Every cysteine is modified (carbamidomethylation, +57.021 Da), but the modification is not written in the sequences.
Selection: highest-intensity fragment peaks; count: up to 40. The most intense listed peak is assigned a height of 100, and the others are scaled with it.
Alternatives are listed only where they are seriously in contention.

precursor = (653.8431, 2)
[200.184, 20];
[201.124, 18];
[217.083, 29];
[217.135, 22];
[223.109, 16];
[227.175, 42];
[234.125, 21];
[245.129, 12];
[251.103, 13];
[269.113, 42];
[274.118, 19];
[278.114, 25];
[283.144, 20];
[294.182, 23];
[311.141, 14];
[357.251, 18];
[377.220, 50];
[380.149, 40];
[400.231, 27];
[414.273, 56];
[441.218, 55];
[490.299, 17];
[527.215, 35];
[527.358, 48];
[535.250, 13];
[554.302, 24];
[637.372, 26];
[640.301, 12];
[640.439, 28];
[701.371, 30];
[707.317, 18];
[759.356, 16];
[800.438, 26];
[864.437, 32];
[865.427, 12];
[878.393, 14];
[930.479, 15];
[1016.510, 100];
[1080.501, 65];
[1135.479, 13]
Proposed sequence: LISEYFIM[Oxidation]FK, 99%
Precursor error: +2.9 ppm | Matched intensity: 49% | Bond coverage: 6 of 9 | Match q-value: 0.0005 | Protein match: Basic juvenile hormone-suppressible protein 1 (LOC113509921, A0A6J1WF64) | Taxon: Galleria mellonella | Order taken from the database: S3-E4, F9-K10
Marked peaks: 227.175 [b2] | 294.182 [y2] | 377.220 [y3-CH4SO] | 380.149 [int(SEY)] | 441.218 [y3] | 527.215 [int(SEYF)] | 554.302 [y4] | 637.372 [y5-CH4SO] | 701.371 [y5] | 800.438 [y6-CH4SO] | 864.437 [y6] | 1016.510 [y8-CH4SO] | 1080.501 [y8]

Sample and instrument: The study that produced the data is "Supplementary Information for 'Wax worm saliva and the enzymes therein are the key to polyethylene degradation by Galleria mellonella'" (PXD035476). The material is from Galleria mellonella. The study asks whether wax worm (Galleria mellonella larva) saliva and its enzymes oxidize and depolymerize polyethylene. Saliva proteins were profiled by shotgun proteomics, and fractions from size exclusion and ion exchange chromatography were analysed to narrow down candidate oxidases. Sample conditions: material: saliva; time: larva; medium: beeswax. Proteins were cut into peptides with trypsin. The mass spectrometer used for acquisition was Q Exactive HF.